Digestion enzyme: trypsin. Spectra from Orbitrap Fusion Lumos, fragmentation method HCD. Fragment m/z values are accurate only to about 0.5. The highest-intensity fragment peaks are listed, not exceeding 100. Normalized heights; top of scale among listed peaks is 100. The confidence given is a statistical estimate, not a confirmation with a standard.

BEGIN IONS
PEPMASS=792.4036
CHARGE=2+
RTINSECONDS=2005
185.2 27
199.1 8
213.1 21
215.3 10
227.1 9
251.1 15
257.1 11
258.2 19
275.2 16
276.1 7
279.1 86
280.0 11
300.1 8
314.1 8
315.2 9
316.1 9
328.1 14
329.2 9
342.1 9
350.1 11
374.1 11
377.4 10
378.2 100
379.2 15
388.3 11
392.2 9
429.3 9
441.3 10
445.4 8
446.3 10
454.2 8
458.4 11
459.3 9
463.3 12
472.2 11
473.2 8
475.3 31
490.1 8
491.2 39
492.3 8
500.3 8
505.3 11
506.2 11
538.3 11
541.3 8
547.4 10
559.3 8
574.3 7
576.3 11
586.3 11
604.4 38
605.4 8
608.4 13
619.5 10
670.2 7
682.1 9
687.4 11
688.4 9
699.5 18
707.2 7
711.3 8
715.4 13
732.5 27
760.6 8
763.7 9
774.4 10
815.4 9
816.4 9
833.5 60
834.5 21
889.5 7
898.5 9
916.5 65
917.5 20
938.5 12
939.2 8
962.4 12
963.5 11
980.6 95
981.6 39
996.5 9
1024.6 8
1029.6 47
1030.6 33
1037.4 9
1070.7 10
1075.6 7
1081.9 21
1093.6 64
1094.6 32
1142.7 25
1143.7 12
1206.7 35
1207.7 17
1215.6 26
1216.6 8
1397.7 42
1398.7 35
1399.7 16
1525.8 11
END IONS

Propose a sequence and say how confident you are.
1) YDVLIM(ox)TQESLQK 99%

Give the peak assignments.
275.2 -> y2, 388.3 -> y3, 475.3 -> y4, 732.5 -> y6, 833.5 -> y7, 980.6 -> y8, 1093.6 -> y9, 547.4 -> y9²⁺, 1206.7 -> y10, 279.1 -> b2, 378.2 -> b3, 491.2 -> b4, 258.2 -> y2-NH3, 715.4 -> y6-NH3, 815.4 -> y7-H2O, 1075.6 -> y9-H2O, 251.1 -> a2, 350.1 -> a3, 463.3 -> a4, 576.3 -> a5, 586.3 -> b5-H2O or y5-H2O, 604.4 -> y5 or b5, 379.2 -> b3+i, 492.3 -> b4+i, 834.5 -> y7+i, 981.6 -> y8+i, 1094.6 -> y9+i, 1207.7 -> y10+i

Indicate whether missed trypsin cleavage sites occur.
Zero missed sites.